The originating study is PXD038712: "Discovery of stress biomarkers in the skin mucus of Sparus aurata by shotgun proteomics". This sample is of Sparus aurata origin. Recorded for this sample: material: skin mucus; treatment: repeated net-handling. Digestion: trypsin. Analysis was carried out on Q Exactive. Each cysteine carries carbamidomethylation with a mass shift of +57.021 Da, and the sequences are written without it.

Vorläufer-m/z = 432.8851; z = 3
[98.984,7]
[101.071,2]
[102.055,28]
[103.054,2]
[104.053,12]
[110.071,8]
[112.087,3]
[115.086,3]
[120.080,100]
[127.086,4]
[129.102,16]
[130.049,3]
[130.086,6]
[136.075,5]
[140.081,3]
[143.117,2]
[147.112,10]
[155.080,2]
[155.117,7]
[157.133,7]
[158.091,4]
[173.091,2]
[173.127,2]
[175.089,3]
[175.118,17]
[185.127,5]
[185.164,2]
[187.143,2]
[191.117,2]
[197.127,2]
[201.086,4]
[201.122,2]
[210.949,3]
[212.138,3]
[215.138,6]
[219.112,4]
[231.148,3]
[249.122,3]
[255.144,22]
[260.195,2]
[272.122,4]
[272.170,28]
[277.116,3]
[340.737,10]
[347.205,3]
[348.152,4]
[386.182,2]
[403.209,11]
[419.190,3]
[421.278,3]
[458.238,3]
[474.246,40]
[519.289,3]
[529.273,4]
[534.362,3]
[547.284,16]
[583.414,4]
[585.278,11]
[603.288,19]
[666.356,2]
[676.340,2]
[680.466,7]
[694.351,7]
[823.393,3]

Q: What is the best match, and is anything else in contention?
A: KFAEAFEAMPR - 0.99

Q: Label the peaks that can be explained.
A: 175.118 y1; 272.170 y2; 403.209 y3; 474.246 y4; 603.288 y5; 347.205 b3; 547.284 b5; 694.351 b6; 823.393 b7; 158.091 y1-NH3; 255.144 y2-NH3; 386.182 y3-NH3; 585.278 y5-H2O; 458.238 b4-H2O; 529.273 b5-H2O; 676.340 b6-H2O; 519.289 a5; 666.356 a6; 173.091 internal AE-CO; 191.117 internal FA-CO; 201.086 internal AE; 219.112 internal FA; 249.122 internal FE-CO; 272.122 internal AEA; 277.116 internal FE; 348.152 internal FAE; 419.190 internal FAEA; 102.055 imm(E); 104.053 imm(M); 112.087 imm(R-NH3); 120.080 imm(F)

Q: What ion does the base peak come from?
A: Ion imm(F) is the peak at m/z 120.080: the immonium ion of phenylalanine.

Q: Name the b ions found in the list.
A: b3, b5, b6 and b7.

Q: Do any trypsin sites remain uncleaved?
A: The peptide has 1, after K1.